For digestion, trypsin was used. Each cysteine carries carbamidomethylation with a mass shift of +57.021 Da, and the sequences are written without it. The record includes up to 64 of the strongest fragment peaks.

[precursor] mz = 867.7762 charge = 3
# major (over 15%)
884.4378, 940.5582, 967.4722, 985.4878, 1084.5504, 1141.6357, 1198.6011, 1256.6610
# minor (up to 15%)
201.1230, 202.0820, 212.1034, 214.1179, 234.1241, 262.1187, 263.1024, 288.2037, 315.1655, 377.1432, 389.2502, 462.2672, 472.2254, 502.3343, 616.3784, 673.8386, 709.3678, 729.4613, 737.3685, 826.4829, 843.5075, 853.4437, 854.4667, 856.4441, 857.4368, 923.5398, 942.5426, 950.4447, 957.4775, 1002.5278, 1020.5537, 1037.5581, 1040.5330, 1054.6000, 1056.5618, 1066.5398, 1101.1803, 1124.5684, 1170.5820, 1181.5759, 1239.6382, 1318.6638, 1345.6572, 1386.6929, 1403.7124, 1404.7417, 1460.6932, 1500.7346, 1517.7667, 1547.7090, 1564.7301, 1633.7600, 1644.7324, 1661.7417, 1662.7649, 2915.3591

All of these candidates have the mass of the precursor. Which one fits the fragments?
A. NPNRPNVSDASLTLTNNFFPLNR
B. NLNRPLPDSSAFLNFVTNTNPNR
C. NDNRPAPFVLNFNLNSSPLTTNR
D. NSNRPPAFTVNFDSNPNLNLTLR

Select D (NSNRPPAFTVNFDSNPNLNLTLR).

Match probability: 99%
Marked peaks: 201.1230 is int(TV) | 202.0820 is b2 | 212.1034 is int(NP) | 214.1179 is int(VN) | 234.1241 is int(NF-CO) | 262.1187 is int(NF) | 263.1024 is int(FD) | 288.2037 is y2 | 315.1655 is int(TVN) | 377.1432 is int(NFD) | 389.2502 is y3 | 462.2672 is y8-NH3 2+ | 472.2254 is b4 | 502.3343 is y4 | 616.3784 is y5 | 729.4613 is y6 | 737.3685 is b7 | 826.4829 is y7-NH3 | 843.5075 is y7 | 856.4441 is a8 | 884.4378 is b8 | 923.5398 is y8-NH3 | 940.5582 is y8 | 967.4722 is b9-H2O | 985.4878 is b9 | 1054.6000 is y9 | 1056.5618 is a10 | 1066.5398 is b10-H2O | 1084.5504 is b10 | 1141.6357 is y10 | 1181.5759 is b11-NH3 | 1198.6011 is b11 | 1239.6382 is y11-NH3 | 1256.6610 is y11 | 1345.6572 is b12 | 1386.6929 is y12-NH3 | 1403.7124 is y12 | 1460.6932 is b13 | 1500.7346 is y13-NH3 | 1517.7667 is y13 | 1547.7090 is b14 | 1644.7324 is b15-NH3